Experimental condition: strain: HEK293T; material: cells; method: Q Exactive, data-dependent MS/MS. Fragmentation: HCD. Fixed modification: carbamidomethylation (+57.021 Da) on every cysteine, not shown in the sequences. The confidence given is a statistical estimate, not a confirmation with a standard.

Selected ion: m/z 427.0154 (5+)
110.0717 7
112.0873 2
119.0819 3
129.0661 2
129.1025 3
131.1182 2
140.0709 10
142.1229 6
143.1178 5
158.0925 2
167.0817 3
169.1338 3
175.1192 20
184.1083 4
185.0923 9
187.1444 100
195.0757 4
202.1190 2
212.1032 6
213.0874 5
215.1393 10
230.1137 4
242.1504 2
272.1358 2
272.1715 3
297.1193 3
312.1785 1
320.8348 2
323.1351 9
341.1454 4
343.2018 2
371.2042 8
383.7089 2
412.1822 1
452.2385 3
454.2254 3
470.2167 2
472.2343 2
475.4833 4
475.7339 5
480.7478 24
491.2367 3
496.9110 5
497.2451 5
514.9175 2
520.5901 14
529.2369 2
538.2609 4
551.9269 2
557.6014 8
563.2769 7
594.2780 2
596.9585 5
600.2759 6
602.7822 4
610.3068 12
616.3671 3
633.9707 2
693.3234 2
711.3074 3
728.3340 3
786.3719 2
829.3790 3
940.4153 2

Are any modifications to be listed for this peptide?
No, nothing to report.

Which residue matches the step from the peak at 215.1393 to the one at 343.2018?
Peak-to-peak difference 128.0625; matches glutamine (Q), residue mass 128.0586.

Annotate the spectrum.
175.1192: y1 +R
312.1785: y2 +H
610.3068: y5 +PNS
383.7089: y6^2+ +R
452.2385: y7^2+ +H
480.7478: y8^2+ +G
320.8348: y8^3+
538.2609: y9^2+ +D
602.7822: y10^2+ +E
454.2254: y11^3+ +R
496.9110: y12^3+ +Q
520.5901: y13^3+ +A
563.2769: y14^3+ +Q
596.9585: y15^3+ +T
215.1393: b2 +TI
343.2018: b3 +Q
158.0925: y1-NH3
472.2343: y8-NH3^2+
187.1444: a2
184.1083: int PN-CO
202.1190: int QT-CO
212.1032: int PN
230.1137: int QT
242.1504: int IQ
529.2369: int QRED
110.0717: immonium H
112.0873: immonium R-NH3
497.2451: y12^3+ M+1

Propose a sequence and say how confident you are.
TIQTQAQREDGHRPNSHR - 0.99

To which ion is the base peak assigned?
The ion a2 accounts for m/z 187.1444: the first 2 residues (TI), charge 1+, minus CO.

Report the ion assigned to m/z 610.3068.
It is y5 at m/z 610.3068: the last 5 residues (PNSHR), charge 1+.

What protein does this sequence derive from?
RNA polymerase II-associated factor 1 homolog (PAF1, Q8N7H5), residues 4 to 21.